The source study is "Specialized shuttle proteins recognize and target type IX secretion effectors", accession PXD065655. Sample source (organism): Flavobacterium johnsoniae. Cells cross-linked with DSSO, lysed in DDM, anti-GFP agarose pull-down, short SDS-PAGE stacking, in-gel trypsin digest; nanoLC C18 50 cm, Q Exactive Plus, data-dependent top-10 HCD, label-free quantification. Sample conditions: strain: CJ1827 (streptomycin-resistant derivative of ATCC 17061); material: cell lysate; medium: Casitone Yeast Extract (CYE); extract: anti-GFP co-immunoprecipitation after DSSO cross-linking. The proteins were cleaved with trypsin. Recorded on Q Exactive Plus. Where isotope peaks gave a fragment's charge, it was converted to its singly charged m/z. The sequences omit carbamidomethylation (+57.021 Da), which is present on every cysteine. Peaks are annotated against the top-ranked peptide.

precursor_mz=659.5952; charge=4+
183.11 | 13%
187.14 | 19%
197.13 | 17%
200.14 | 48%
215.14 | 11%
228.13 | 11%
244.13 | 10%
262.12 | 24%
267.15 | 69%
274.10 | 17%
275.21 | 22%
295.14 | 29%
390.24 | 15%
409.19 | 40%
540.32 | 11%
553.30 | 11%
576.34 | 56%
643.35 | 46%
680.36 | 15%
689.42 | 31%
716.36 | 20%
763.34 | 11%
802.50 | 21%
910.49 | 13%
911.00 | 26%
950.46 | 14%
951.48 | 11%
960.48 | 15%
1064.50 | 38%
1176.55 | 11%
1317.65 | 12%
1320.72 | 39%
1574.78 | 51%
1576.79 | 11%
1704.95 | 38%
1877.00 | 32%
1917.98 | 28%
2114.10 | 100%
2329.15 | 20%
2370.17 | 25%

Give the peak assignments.
275.21 [y2], 390.24 [y3], 553.30 [y4], 716.36 [y5], 950.46 [y7], 1064.50 [y8], 1574.78 [y13], 1917.98 [y16], 2114.10 [y18], 295.14 [b2], 409.19 [b3], 951.48 [b17-18^2+], 267.15 [a2], 197.13 [int(PV)], 200.14 [int(NL-28)], 228.13 [int(NL)], 244.13 [int(DK)], 262.12 [int(FN)], 540.32 [int(PVSQK)]

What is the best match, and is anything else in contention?
FFNLPVSQKPIQTANSFYYDKK
How sure: 0.99

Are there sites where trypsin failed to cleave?
1 missed: after K21.

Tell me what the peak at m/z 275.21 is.
The peak at m/z 275.21 is assigned to y2, which represents the last 2 residues (KK), charge 1+.

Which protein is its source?
Uncharacterized protein (SAMN05444388_10860, A0A1M5R951), residues 275 to 296.